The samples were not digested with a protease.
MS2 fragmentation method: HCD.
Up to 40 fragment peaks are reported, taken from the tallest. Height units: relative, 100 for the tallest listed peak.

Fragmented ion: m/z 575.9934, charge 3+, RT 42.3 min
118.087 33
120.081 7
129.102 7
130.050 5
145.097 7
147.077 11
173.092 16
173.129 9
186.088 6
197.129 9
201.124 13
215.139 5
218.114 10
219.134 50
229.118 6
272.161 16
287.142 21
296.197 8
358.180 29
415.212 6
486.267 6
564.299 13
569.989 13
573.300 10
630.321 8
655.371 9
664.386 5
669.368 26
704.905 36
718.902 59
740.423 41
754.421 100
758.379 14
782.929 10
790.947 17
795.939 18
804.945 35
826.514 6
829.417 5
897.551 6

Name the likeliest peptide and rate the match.
* RESLSGQAAARPLVATV | firm, 99%

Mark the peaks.
118.087 y1
145.097 internal AT-CO
173.092 internal AT
186.088 internal GQ
201.124 y2-H2O
219.134 y2
272.161 y3-H2O
415.212 b8++
486.267 b4
564.299 b11++
569.989 p-H2O+++
573.300 b5
630.321 b6
669.368 b13++
718.902 b14++
754.421 b15++
758.379 b7
795.939 b16-H2O++
804.945 b16++
826.514 y8
829.417 b8
897.551 y9

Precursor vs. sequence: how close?
theoretical_mz=575.9917; error=+2.9 ppm.

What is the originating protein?
Cytochrome b-c1 complex subunit Rieske, mitochondrial (Uqcrfs1, Q9CR68), residues 52 to 68.